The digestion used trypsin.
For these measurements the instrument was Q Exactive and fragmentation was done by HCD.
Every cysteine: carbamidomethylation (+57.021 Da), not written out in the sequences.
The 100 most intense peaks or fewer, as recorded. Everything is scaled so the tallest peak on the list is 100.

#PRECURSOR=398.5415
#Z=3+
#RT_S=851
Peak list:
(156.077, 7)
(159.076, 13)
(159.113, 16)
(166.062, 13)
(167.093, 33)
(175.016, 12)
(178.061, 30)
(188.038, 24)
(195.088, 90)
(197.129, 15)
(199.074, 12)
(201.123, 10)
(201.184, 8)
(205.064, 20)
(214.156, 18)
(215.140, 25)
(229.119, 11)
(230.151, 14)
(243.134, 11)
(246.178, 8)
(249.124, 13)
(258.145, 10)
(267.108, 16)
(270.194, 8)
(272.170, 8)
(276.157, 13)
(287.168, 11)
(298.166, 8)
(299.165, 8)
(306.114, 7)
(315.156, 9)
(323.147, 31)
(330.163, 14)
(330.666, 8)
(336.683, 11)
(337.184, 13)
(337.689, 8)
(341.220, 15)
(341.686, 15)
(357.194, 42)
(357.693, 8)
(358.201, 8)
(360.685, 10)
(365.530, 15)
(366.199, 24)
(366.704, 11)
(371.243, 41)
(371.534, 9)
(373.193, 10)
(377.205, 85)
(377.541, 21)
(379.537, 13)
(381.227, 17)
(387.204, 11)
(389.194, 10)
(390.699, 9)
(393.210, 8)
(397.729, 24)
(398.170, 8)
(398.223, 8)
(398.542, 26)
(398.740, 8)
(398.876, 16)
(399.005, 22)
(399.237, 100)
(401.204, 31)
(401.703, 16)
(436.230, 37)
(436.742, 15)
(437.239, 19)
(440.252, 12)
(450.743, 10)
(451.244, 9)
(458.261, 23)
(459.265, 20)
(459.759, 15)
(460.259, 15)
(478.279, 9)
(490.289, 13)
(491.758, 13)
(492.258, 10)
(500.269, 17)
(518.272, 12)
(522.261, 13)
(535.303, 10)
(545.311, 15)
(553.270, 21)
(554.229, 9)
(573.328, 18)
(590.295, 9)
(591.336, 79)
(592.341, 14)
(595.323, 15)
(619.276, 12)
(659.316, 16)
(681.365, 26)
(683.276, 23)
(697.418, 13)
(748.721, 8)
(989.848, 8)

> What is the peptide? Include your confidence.
GHQIVHEVM(ox)K (99%)

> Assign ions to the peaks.
- 167.093: a2
- 195.088: b2
- 230.151: y2-CH4SO
- 298.166: y5-CH4SO^2
- 306.114: b3-NH3
- 323.147: b3
- 330.163: y5^2
- 330.666: y5^2 iso1
- 336.683: b6^2
- 341.220: int QIV
- 379.537: y9^3
- 393.210: y3
- 398.542: precursor^3
- 398.876: precursor^3 iso1
- 401.204: b7^2
- 401.703: b7^2 iso1
- 436.230: b4
- 450.743: b8^2
- 451.244: b8^2 iso1
- 458.261: y4-CH4SO
- 478.279: int HQIV
- 491.758: y8-NH3^2
- 492.258: y8-NH3^2 iso1
- 500.269: y8^2
- 518.272: b5-NH3
- 522.261: y4
- 535.303: b5
- 595.323: y5-CH4SO
- 659.316: y5